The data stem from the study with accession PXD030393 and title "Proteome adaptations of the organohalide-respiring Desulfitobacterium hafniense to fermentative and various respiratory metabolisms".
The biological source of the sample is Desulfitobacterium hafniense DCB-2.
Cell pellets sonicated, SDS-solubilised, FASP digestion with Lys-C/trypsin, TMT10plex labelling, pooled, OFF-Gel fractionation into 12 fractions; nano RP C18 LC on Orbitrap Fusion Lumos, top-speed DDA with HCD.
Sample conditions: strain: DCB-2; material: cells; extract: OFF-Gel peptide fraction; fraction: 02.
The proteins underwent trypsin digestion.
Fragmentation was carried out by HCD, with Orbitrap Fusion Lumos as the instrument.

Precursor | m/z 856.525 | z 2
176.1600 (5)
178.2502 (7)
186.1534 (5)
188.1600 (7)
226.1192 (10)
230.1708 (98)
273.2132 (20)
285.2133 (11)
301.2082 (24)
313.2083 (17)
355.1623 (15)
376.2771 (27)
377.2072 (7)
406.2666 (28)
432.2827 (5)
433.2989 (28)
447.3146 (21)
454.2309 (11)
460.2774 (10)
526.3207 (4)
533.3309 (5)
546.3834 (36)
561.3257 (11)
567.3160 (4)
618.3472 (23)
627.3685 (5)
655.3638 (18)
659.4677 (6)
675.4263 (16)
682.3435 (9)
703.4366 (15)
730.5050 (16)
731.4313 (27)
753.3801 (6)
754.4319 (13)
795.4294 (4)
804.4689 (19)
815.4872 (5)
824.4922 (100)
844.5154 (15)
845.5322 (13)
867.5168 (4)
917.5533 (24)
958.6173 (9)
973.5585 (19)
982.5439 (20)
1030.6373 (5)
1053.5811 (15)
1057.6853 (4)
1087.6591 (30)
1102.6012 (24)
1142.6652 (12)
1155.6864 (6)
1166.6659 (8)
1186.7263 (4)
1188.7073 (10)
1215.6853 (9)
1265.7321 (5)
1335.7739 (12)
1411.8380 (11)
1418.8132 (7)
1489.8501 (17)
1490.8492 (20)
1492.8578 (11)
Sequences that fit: {"(tmt)-APQEVIDAIVAK(tmt)": "99%"}
Formula: C72[13C]8H136N16[15N]2O22
Matched intensity: 41%
Source protein: cysteine-S-conjugate beta-lyase (Dhaf_4223, B8FUG0)
Residues: 46-57
Order not fixed by the main ion series: P2-Q3
Annotation: 230.1708 intact tag; 273.2132 a1; 301.2082 b1; 355.1623 PQE internal; 376.2771 y1; 447.3146 y2; 454.2309 PQEV internal; 526.3207 b3; 546.3834 y3; 567.3160 PQEVI internal; 627.3685 a4; 655.3638 b4; 659.4677 y4; 730.5050 y5; 754.4319 b5; 845.5322 y6; 867.5168 b6; 958.6173 y7; 982.5439 b7; 1053.5811 b8; 1057.6853 y8; 1166.6659 b9; 1186.7263 y9; 1265.7321 b10; 1411.8380 y11
Probable co-eluting peptide: (tmt)-M(ox)FTGIIEELGK(tmt) (2+), giving 433.2989 y2; 675.4263 y4; 682.3435 b4; 795.4294 b5; 804.4689 y5; 917.5533 y6; 1030.6373 y7; 1087.6591 y8; 1188.7073 y9; 1335.7739 y10